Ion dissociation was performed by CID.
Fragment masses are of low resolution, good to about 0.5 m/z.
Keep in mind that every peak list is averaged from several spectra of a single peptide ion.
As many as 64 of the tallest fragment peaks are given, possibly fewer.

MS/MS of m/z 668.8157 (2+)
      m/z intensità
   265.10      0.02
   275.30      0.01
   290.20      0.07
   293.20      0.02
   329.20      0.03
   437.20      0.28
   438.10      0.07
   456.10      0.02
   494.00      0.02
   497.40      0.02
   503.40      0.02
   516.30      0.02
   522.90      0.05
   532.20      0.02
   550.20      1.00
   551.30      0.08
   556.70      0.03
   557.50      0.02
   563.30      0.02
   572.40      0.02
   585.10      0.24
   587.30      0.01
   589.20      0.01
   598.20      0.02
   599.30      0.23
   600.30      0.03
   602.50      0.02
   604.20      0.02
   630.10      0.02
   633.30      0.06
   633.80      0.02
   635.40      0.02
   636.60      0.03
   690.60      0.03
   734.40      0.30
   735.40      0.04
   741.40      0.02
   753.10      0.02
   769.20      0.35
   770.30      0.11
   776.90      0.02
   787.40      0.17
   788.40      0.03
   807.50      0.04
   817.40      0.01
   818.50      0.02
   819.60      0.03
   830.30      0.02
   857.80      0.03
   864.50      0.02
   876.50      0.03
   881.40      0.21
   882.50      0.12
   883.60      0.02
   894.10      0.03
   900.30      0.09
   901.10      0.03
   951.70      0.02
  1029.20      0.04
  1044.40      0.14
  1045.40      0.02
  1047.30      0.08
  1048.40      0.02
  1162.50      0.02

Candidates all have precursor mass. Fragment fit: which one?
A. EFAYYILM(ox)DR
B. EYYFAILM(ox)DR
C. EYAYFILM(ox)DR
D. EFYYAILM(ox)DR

Choose B, EYYFAILM(ox)DR. The counts of b and y ions that match are 8 for A, 14 for B, 11 for C and 9 for D.

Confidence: near certain, 99%
Fragment matches:
290.20 → y2
437.20 → y3
456.10 → b3
522.90 → y8 2+
532.20 → y4-H2O
550.20 → y4
551.30 → y4 isotope
585.10 → b4-H2O
734.40 → y6
735.40 → y6 isotope
769.20 → b6-H2O
770.30 → b6-H2O isotope
787.40 → b6
788.40 → b6 isotope
881.40 → y7
882.50 → y7 isotope
900.30 → b7
1044.40 → y8
1045.40 → y8 isotope
1047.30 → b8
1048.40 → b8 isotope
1162.50 → b9